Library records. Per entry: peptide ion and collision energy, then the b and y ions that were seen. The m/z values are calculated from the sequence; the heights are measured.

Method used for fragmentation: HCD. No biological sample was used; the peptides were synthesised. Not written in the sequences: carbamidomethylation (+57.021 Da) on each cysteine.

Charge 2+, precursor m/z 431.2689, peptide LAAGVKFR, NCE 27
175.119 = 5.2 y1
185.128 = 44.0 b2
256.166 = 7.4 b3
275.179 = 2.8 y4^2+
303.690 = 13.4 y5^2+
313.187 = 4.0 b4
322.187 = 5.9 y2
339.208 = 88.4 y6^2+
374.727 = 89.0 y7^2+
412.255 = 2.5 b5
450.282 = 23.3 y3
549.351 = 9.1 y4
606.372 = 43.8 y5
677.409 = 100.0 y6
687.419 = 0.7 b7
748.446 = 32.5 y7

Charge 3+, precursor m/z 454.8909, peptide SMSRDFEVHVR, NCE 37
175.119 = 77.9 y1
206.127 = 60.5 y3^2+
219.080 = 8.4 b2
255.661 = 12.2 y4^2+
274.187 = 62.9 y2
289.124 = 1.1 b5^2+
306.112 = 0.7 b3
320.182 = 0.7 y5^2+
393.716 = 1.1 y6^2+
411.246 = 100.0 y3
462.213 = 6.8 b4
510.315 = 53.2 y4
529.281 = 2.9 y8^2+
572.797 = 65.8 y9^2+
577.240 = 39.6 b5
638.317 = 25.1 y10^2+
639.357 = 17.0 y5
724.308 = 19.6 b6
786.426 = 14.6 y6
853.351 = 55.5 b7
901.453 = 14.2 y7
952.419 = 4.3 b8

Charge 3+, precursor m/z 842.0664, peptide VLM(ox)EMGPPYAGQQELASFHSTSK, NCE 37
147.113 = 66.7 y1
213.160 = 78.1 b2
234.145 = 44.0 y2
360.195 = 32.0 b3
422.225 = 77.9 y4
489.238 = 42.2 b4
559.283 = 100.0 y5
677.300 = 27.1 b6
706.352 = 62.5 y6
793.384 = 63.4 y7
864.421 = 63.4 y8
871.405 = 28.2 b8
924.450 = 56.1 y17^2+
977.505 = 59.8 y9
1106.548 = 35.8 y10
1234.606 = 22.7 y11
1750.839 = 22.5 y16